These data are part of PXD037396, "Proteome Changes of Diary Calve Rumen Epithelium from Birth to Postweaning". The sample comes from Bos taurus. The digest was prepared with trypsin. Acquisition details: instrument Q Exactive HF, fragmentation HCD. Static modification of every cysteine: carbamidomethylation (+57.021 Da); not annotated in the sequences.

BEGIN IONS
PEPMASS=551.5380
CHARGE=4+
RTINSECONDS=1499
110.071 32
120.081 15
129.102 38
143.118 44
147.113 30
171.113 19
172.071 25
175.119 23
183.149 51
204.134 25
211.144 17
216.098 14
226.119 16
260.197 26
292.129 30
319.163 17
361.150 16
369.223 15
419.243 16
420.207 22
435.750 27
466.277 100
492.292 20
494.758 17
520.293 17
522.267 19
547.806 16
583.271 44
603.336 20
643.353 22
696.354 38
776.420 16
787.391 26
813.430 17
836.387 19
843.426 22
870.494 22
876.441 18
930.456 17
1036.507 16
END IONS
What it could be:
1. KLASQGDSMSSQLGPIHPPPR (prob. 90%)
Modified residues: none; Theoretical neutral mass: 2202.1215 Da; Precursor error: +0.6 ppm; Matched intensity: 32%; Bond coverage: 8 of 20; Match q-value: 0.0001; From protein: Far upstream element-binding protein 2 (KHSRP, A0A3Q1NE05); Residues: 125-145; Organism: Bos taurus
Assigned peaks:
- 175.119: y1
- 369.223: y3
- 466.277: y4
- 603.336: y5
- 870.494: y8
- 435.750: y8++
- 492.292: y9++
- 643.353: y12++
- 787.391: b8
- 547.806: y10-NH3++
- 110.071: imm(H)